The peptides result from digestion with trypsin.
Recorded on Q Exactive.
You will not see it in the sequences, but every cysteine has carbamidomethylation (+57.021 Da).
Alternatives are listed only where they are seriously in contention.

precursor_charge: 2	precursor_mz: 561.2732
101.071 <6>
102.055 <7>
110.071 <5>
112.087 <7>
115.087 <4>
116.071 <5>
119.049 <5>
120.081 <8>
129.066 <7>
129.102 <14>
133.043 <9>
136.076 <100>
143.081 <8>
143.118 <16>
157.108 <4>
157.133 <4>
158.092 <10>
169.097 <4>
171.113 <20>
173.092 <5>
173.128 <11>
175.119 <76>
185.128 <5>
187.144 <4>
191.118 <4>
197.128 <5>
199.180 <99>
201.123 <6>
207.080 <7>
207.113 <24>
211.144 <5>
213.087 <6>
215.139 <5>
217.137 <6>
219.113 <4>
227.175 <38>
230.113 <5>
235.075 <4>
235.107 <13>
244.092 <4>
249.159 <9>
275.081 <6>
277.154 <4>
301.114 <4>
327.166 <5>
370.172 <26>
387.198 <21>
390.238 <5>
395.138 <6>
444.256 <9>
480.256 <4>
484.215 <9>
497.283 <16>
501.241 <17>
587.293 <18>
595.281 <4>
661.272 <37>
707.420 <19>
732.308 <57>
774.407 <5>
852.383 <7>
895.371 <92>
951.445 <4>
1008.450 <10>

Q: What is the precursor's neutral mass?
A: 1120.532 Da, found by subtracting 1.00728 from the m/z and multiplying the difference by 2.

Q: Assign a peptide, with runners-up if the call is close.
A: {"LLYACNPDR": "near certain, 99%"}

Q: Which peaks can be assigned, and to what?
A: 112.087 immonium R-NH3, 133.043 immonium C(cam), 136.076 immonium Y, 157.108 y1-H2O, 158.092 y1-NH3, 175.119 y1, 199.180 a2, 207.113 internal YA-CO, 213.087 internal PD, 227.175 b2, 235.107 internal YA, 249.159 internal LY-CO, 275.081 internal CN, 277.154 internal LY, 370.172 y3-NH3, 387.198 y3, 390.238 b3, 395.138 internal YAC, 484.215 y4-NH3, 501.241 y4, 661.272 y5, 732.308 y6, 895.371 y7, 1008.450 y8